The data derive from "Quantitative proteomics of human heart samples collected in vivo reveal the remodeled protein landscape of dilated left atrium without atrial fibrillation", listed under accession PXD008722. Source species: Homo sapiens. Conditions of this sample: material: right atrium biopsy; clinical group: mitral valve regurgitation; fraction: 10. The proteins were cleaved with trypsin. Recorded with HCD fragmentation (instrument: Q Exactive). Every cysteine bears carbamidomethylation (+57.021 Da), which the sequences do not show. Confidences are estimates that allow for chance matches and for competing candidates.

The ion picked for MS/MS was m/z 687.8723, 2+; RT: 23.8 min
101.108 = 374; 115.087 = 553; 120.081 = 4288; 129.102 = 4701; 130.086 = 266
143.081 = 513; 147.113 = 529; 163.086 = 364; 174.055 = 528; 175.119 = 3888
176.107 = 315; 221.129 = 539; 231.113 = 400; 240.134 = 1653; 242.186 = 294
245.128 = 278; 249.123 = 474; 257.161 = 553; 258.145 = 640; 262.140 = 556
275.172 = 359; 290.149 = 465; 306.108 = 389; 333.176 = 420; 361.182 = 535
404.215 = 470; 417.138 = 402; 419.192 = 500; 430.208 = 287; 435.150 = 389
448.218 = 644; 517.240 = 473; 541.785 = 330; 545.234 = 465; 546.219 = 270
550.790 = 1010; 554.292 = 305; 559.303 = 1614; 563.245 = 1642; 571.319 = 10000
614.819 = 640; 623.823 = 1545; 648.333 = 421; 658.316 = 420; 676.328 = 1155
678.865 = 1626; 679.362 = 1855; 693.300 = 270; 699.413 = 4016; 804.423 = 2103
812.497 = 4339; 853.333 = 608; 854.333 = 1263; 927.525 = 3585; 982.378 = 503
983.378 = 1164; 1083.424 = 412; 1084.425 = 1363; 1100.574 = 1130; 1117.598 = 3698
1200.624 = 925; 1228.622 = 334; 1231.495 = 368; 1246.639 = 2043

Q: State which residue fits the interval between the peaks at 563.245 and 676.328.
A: It works out to 113.083, which fits leucine or isoleucine (L/I) (residue mass 113.084).

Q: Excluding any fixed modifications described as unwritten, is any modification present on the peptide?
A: Yes; oxidation to kynurenine on W3.

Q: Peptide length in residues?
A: Number of residues: 11.

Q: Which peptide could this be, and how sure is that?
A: KEW(+3.99)DLKPIADR
Probability correct: 90%

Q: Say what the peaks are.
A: {"101.108": "a1", "175.119": "y1", "240.134": "b2-H2O", "242.186": "int LK", "258.145": "b2", "290.149": "y2", "306.108": "int W(+3.99)D", "361.182": "y3", "417.138": "int EW(+3.99)D-H2O", "419.192": "int W(+3.99)DL", "430.208": "b3-H2O", "435.150": "int EW(+3.99)D", "448.218": "b3", "545.234": "b4-H2O", "546.219": "b4-NH3", "550.790": "y9-NH3^2", "554.292": "y5-NH3", "559.303": "y9^2", "563.245": "b4", "571.319": "y5", "614.819": "y10-H2O^2", "623.823": "y10^2", "648.333": "a5", "658.316": "b5-H2O", "676.328": "b5", "678.865": "precursor-H2O^2", "679.362": "precursor-NH3^2", "699.413": "y6", "804.423": "b6", "812.497": "y7", "927.525": "y8", "1100.574": "y9-NH3", "1117.598": "y9", "1200.624": "b10", "1228.622": "y10-H2O", "1246.639": "y10"}

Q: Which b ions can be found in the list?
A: b2, b3, b4, b5, b6 and b10.

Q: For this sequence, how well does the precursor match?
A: We calculate m/z 687.8724, so the error is -0.2 ppm.